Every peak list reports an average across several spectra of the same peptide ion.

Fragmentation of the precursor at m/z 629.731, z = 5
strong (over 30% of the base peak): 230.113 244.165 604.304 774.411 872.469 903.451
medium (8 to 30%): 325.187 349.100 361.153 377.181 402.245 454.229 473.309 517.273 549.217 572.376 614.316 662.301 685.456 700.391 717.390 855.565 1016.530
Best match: TQFMGPEGVANVSLSNIAGESAEGLLVTKPK
Est. probability: 90%
Modifications: none | Calculated mass: 3143.6173 Da | Share of listed intensity explained: 35% | Cleavages seen: 9 of 30 | Source protein: Leu/Ile/Val-binding protein (livJ, P0AD96) | Position in protein: 243-273 | Residues whose order the peaks leave open: T1-Q2, M4-P6, E7-I17, A18-E23, G24-L25, T28-K29, P30-K31
Matched peaks:
m/z 230.113: b2
m/z 244.165: y2
m/z 377.181: b3
m/z 454.229: internal-PEGVA
m/z 473.309: y4
m/z 572.376: y5
m/z 662.301: b6
m/z 685.456: y6
m/z 700.391: y14++
m/z 855.565: y8

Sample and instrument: Organism: Escherichia coli. Fragmentation technique: HCD.